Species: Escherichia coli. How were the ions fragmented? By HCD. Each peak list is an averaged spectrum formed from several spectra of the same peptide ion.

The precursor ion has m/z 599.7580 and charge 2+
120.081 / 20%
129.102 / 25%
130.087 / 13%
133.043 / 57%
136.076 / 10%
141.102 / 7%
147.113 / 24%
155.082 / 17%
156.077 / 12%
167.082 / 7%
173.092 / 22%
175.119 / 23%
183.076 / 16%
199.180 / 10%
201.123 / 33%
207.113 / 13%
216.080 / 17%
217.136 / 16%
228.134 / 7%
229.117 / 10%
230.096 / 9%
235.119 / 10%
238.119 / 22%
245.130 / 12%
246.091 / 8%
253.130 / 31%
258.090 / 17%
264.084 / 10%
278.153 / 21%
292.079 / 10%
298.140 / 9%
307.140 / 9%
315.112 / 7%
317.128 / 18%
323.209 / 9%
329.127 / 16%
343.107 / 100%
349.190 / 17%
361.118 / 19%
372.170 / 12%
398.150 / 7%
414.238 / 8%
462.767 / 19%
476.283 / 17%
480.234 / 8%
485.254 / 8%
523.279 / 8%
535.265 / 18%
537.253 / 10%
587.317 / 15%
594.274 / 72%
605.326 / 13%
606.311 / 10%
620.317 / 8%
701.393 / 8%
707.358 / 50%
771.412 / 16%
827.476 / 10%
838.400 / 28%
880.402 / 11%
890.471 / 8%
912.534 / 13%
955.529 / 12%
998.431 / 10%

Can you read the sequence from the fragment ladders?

The precursor has m/z 599.7580 and charge 2+, which gives a neutral mass of 1197.501 Da.

y series (read from the C-terminus; start 19.018, water plus a proton):
y1 147.113: +128.095 = K
y2 278.153: +131.040 = M
y3 349.190: +71.037 = A
y4 480.234: +131.044 = M
y5 537.253: +57.019 = G
y6 594.274: +57.021 = G
y7 707.358: +113.084 = L/I
y8 838.400: +131.042 = M
y 998.431: +160.031 = tentatively C + G, order unknown
MH+ exceeds the last y ion by 200.08, corresponding to tentatively A + E, or C + P, order unknown

Reading, N- to C-terminus: [gap 200.08][gap 160.031]MLGGMAMK (unresolved stretches are given as masses). L = Leu or Ile.

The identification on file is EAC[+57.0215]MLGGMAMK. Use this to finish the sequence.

200.08: EA, 200.080 by calculation
160.031: C[+57.0215], 160.031 by calculation
Its calculated mass is 1197.501 Da, and the precursor gives 1197.501.

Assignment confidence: 0.99
Explained peaks: y1-H2O at 129.102 | y1-NH3 at 130.087 | imm(C(cam)) at 133.043 | y1 at 147.113 | a2 at 173.092 | b2-H2O at 183.076 | int LGG at 228.134 | int GGM at 246.091 | y2 at 278.153 | int GGMA at 317.128 | b3-H2O at 343.107 | y3 at 349.190 | b3 at 361.118 | y4 at 480.234 | y5 at 537.253 | y6 at 594.274 | y7 at 707.358 | y8 at 838.400 | y9 at 998.431